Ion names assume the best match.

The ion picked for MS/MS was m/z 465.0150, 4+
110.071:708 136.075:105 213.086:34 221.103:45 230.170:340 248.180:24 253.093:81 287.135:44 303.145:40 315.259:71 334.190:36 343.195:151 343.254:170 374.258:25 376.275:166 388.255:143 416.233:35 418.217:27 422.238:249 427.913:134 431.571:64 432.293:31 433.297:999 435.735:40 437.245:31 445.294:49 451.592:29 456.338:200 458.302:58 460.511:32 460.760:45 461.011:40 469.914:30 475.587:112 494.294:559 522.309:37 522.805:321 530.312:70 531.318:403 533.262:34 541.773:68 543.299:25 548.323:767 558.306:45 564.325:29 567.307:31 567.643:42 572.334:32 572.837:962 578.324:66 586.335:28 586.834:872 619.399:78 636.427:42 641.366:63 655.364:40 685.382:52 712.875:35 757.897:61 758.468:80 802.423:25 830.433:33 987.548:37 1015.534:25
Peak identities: y1 376.275; y2 433.297; y3 548.323; y4 685.382; y4^2 343.195; y6^2 435.735; y8^2 541.773; y11^2 757.897; b1 343.254; b2 456.338; b3 619.399; b4^2 388.255; b6^2 494.294; b7^2 522.805; b8^2 586.834; b9^2 655.364; b9^3 437.245; b10^2 712.875; b10^3 475.587; y3-H2O 530.312; y4-H2O^2 334.190; y8-NH3^2 533.262; b4-NH3 758.468; b8-NH3^2 578.324; a1 315.259; precursor-H2O^4 460.511; precursor-NH3^4 460.760; internal-PD 213.086; internal-HD 253.093; immonium H 110.071; immonium Y 136.075; intact tag 230.170; precursor-NH3^4 13C 461.011
Proposed peptide: [TMT6plex]-ILYRPDGQHDGK[TMT6plex] (confidence 99%)
PTMs: a TMT 6/10/11-plex tag on the N-terminus and a TMT 6/10/11-plex tag on K12
Elemental formula: C77[13C]8H135N21[15N]2O23
Theoretical neutral mass: 1856.0310 Da
Precursor mass error: -0.1 ppm
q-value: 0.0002
Source protein: Contactin-1 (Cntn1, P12960)
Protein positions: 944-955
Organism: Mus musculus
Neutral mass: 1856.031 Da
Residues the ladder does not order: P5-D6

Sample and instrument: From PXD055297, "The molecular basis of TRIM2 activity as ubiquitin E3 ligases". The study's record names Homo sapiens and Mus musculus. Recorded for this sample: method: TMT isobaric labelling, high pH reversed-phase fractionation, nanoLC-MS/MS DDA; fraction: fraction 3. The digesting enzyme was trypsin. Acquired with HCD fragmentation.